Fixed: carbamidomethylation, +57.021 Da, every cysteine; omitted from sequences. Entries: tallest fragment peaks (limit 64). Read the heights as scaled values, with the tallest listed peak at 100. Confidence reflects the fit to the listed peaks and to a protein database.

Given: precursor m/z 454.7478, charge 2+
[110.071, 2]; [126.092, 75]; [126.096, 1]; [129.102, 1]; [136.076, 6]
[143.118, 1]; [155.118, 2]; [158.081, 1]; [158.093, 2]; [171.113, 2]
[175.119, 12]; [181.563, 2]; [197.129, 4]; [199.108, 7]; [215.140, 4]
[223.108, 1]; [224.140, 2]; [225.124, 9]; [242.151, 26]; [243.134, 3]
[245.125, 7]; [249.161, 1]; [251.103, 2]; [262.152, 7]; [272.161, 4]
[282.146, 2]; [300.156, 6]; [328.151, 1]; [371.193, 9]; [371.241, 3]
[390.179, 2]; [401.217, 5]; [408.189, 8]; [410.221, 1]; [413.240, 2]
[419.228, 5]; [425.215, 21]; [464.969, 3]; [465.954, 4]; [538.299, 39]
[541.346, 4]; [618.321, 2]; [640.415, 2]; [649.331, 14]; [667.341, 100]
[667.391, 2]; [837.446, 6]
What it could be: {"AK[Acetyl]EIYSR": 0.99}
Mods: acetylation on K2
Elemental formula: C40H65N11O13
Theoretical neutral mass: 907.4763 Da
Precursor mass error: +5.2 ppm
Share of listed intensity explained: 88%
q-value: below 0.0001
From protein: V-type proton ATPase subunit D (VMA8, P32610)
Organism: Saccharomyces cerevisiae
Order not fixed by the main ion series: none
Assigned peaks:
[110.071, 2] none; [126.092, 75] Imm-K(ac)-NH3; [126.096, 1] none; [129.102, 1] none; [136.076, 6] Imm-Y
[143.118, 1] Imm-K(ac); [155.118, 2] none; [158.081, 1] none; [158.093, 2] y_1-NH3; [171.113, 2] none
[175.119, 12] y_1; [181.563, 2] none; [197.129, 4] none; [199.108, 7] none; [215.140, 4] internal-EI-CO
[223.108, 1] internal-YS-CO; [224.140, 2] b_2-H2O; [225.124, 9] b_2-NH3; [242.151, 26] b_2; [243.134, 3] internal-EI
[245.125, 7] y_2-NH3; [249.161, 1] none; [251.103, 2] internal-YS; [262.152, 7] y_2; [272.161, 4] internal-K[Acetyl]E-CO
[282.146, 2] internal-K[Acetyl]E-H2O; [300.156, 6] internal-K[Acetyl]E; [328.151, 1] none; [371.193, 9] b_3; [371.241, 3] none
[390.179, 2] none; [401.217, 5] none; [408.189, 8] y_3-NH3; [410.221, 1] y_6-H2O++; [413.240, 2] internal-K[Acetyl]EI
[419.228, 5] y_6++; [425.215, 21] y_3; [464.969, 3] none; [465.954, 4] none; [538.299, 39] y_4
[541.346, 4] none; [618.321, 2] none; [640.415, 2] none; [649.331, 14] y_5-H2O; [667.341, 100] y_5
[667.391, 2] none; [837.446, 6] y_6

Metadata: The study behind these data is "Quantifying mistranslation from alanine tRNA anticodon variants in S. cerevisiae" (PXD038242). Species: Saccharomyces cerevisiae. Sample conditions: material: cells; medium: medium lacking leucine and uracil. The peptides come from proteins digested with trypsin. Note that the data were acquired on Orbitrap Eclipse with HCD fragmentation.